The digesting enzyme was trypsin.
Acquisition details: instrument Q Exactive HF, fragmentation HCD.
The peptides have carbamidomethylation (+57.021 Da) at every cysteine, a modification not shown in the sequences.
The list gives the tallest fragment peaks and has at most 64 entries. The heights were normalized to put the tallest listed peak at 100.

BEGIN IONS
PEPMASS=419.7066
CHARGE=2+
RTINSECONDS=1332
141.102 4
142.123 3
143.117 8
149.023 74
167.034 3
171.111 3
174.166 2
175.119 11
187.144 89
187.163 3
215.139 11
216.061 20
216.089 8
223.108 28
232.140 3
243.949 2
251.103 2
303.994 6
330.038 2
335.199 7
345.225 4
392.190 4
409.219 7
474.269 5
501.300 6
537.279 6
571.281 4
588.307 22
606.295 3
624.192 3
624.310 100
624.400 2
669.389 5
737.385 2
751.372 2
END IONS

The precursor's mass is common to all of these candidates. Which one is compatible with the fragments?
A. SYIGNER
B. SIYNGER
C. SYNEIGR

Choose C, SYNEIGR. Match counts for b and y ions: 4 for A, 2 for B and 7 for C.

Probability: 99%
Fragment ions: 175.119 y1+; 223.108 a2+; 232.140 y2+; 251.103 b2+; 345.225 y3+; 474.269 y4+; 571.281 y5-NH3+; 588.307 y5+; 751.372 y6+